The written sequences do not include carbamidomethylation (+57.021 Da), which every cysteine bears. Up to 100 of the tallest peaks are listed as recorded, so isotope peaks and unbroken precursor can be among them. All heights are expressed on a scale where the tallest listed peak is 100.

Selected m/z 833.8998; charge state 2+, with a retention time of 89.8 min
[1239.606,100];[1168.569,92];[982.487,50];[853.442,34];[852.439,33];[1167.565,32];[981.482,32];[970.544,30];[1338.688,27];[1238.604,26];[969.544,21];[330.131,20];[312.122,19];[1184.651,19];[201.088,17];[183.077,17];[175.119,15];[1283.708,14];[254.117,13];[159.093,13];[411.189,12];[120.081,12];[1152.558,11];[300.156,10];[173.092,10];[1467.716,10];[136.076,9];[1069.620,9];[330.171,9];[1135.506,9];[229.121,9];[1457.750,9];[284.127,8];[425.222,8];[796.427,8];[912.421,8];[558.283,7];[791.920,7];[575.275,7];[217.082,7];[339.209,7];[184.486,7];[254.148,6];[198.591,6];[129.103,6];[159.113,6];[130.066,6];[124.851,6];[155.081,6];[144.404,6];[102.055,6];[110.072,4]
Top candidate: EAEVAWEGAWLSYR, 0.99
Mods: none
Formula: C77H107N19O23
Theoretical neutral mass: 1665.7787 Da
Cleavages seen: 8 of 13
Protein's organism: Toxoplasma gondii
Precursor neutral mass: 1665.785 Da
Order taken from the database: E1-A2, G8-L11, S12-Y13
Peak assignments:
ion	m/z
y7 iso1	853.442
y7	852.439
y9	1167.565
y8	981.482
y10	1238.604
b3	330.131
b3-18	312.122
b2	201.088
b2-18	183.077
y1	175.119
imm(W)	159.093
b4-18	411.189
AEV internal	300.156
a2	173.092
imm(Y)	136.076
y3	425.222
y9-18^2	575.275
a1	102.055

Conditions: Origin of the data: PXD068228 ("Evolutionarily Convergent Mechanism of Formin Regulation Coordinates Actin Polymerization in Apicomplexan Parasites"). Derived from Toxoplasma gondii ME49. Conditions of this sample: strain: ME49; extract: in-gel tryptic digest. Proteins were digested with trypsin. Recorded on Orbitrap Eclipse.